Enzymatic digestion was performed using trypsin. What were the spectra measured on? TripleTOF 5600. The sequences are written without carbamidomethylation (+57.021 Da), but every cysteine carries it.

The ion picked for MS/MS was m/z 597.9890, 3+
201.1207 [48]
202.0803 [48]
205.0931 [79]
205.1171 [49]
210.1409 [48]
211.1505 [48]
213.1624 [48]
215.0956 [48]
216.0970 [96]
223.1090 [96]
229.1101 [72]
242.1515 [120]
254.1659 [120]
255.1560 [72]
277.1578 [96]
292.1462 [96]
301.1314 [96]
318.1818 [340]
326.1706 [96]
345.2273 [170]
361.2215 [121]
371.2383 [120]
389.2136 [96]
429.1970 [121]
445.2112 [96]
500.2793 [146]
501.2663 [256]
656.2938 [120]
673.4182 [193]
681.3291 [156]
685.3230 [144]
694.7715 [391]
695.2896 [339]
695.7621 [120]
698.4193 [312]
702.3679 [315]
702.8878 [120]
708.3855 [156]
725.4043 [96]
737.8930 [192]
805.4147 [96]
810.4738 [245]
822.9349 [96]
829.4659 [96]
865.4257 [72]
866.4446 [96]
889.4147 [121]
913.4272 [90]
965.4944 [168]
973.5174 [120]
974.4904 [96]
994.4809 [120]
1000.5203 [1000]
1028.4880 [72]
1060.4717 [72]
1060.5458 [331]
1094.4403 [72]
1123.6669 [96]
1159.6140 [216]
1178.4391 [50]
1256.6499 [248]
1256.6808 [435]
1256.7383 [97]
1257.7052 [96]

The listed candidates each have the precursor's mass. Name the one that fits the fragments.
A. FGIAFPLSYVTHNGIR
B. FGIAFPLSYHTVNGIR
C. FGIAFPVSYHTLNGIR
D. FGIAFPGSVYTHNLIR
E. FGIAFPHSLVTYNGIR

Answer: C

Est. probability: 0.99
Peak annotations: 205.09 = b2; 318.18 = b3; 345.23 = y3; 361.22 = a4; 389.21 = b4; 685.32 = int(PVSYHT); 702.37 = y12 2+; 737.89 = y13 2+; 810.47 = y7; 822.93 = y15 2+; 973.52 = y8; 1060.55 = y9; 1159.61 = y10; 1256.68 = y11